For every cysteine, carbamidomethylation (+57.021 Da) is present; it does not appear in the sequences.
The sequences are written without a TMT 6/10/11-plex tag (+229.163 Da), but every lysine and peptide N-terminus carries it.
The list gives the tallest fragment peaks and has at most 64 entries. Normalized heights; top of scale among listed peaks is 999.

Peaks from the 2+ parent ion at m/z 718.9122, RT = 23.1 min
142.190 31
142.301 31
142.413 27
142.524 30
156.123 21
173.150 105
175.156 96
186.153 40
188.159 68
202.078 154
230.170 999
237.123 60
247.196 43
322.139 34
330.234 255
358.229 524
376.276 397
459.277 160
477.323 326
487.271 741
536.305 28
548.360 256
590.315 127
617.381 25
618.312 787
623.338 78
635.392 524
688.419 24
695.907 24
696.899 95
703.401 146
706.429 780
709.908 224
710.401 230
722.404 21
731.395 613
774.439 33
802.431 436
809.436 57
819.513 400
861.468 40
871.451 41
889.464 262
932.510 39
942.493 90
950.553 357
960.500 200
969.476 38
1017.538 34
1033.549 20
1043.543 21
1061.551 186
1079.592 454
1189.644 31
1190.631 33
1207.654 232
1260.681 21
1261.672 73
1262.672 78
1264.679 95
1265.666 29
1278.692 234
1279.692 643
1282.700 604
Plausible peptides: {"QEMIASATK": 0.99}
Modifications: only the fixed ones
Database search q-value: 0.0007
Neutral mass: 1435.810 Da
Peak identities: 230.170 -> cleaved tag, 618.312 -> b3, 706.429 -> y5, 487.271 -> b2, 731.395 -> b4, 358.229 -> b1, 635.392 -> y4, 1079.592 -> y8, 802.431 -> b5, 819.513 -> y6, 376.276 -> y1, 950.553 -> y7, 477.323 -> y2, 889.464 -> b6, 548.360 -> y3, 330.234 -> a1, 710.401 -> precursor-NH3++, 709.908 -> precursor-H2O++, 960.500 -> b7, 1061.551 -> b8, 459.277 -> a2, 703.401 -> a4, 590.315 -> a3, 942.493 -> b7-H2O, 871.451 -> b6-H2O, 861.468 -> a6, 932.510 -> a7, 774.439 -> a5, 617.381 -> y4-H2O, 688.419 -> y5-H2O, 1043.543 -> b8-H2O, 1033.549 -> a8

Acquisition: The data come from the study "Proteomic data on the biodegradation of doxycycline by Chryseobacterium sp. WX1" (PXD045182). This sample is of Chryseobacterium sp. P567 origin. Conditions of this sample: strain: WX1; material: cells; time: 24 h; medium: doxycycline degradation medium. The enzyme used for digestion was trypsin. Setup: Orbitrap Exploris 480, HCD.